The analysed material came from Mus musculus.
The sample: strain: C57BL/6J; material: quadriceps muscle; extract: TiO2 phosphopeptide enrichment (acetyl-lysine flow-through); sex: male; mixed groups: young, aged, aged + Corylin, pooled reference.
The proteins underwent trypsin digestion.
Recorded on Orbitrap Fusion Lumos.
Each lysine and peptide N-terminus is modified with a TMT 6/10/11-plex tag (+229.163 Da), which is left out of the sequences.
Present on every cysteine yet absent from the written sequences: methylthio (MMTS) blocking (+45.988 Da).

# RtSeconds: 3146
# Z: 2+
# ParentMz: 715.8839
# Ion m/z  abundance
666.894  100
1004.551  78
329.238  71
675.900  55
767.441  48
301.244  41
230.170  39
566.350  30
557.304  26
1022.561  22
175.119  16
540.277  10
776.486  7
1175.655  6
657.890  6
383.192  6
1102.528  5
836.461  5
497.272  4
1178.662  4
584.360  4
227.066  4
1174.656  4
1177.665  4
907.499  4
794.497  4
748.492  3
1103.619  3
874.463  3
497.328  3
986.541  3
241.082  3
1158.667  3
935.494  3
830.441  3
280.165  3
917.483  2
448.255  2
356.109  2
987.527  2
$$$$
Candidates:
  VPAS[Phospho]PLPGLDR | very high, 99%
Chemical formula: C58[13C]4H105N15[15N]O20P; Mass error: -0.1 ppm; Backbone bonds with an ion: 5 of 10; From protein: Serine/threonine-protein kinase MARK2 (Mark2, Q05512); Species: Mus musculus; Neutral mass: 1429.753 Da
Interpreted peaks: y1 = 175.119 | y5 = 557.304 | y7 = 767.441 | y10 = 1102.528 | b1 = 329.238 | b3 = 497.328 | b6 = 874.463 | y5-NH3 = 540.277 | y8-H3PO4 = 836.461 | y9-H3PO4 = 907.499 | y10-H3PO4 = 1004.551 | b4-H3PO4 = 566.350 | b6-H3PO4 = 776.486 | b10-H3PO4 = 1158.667 | a1 = 301.244 | parent-H3PO4^2+ = 666.894 | int(PGLD) = 383.192 | intact tag = 230.170